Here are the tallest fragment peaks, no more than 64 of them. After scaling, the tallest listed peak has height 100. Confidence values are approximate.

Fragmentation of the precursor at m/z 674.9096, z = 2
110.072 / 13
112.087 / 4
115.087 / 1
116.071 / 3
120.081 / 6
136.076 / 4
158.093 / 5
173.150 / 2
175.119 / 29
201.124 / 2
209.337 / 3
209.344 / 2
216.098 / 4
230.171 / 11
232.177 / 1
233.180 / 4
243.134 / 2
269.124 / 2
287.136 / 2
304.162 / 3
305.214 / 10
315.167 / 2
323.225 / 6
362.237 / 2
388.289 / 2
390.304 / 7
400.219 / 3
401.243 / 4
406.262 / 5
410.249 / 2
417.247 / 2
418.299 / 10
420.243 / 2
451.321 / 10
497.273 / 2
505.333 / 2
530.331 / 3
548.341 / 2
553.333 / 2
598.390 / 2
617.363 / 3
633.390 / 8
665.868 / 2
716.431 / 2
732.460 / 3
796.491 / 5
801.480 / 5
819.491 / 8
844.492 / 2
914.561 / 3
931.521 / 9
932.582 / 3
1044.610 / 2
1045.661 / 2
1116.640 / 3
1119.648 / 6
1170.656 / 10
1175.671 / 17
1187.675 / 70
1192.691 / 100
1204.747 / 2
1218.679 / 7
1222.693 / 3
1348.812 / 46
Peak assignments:
- y1 +R, 175.119
- y2 +E, 304.162
- y3 +L, 417.247
- y4 +L, 530.331
- y5 +S, 617.363
- y6 +V, 716.431
- y7 +Q, 844.492
- y8 +S, 931.521
- b1 +[TMTpro]-L, 418.299
- b2 +S, 505.333
- b3 +Q, 633.390
- b4 +V, 732.460
- b5 +S, 819.491
- b6 +L, 932.582
- b7 +L, 1045.661
- y1-NH3, 158.093
- y2-NH3, 287.136
- y3-NH3, 400.219
- b5-H2O, 801.480
- b6-H2O, 914.561
- a1, 390.304
- parent, 1348.812
- internal SQV, 315.167
- R-NH3 immonium, 112.087
- cleaved tag, 305.214
First choice: [TMTpro]-LSQVSLLER - 99%
PTMs: a TMTpro tag on the N-terminus
Monoisotopic mass: 1347.8047 Da
Bonds covered: 8 of 8
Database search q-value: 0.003
Taxon: Homo sapiens
Neutral mass: 1347.805 Da

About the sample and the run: Sample organism: Homo sapiens. Proteins were digested with trypsin. The instrument was Q Exactive HF-X. Fragment peaks have been charge-reduced to 1+ wherever their charge could be determined.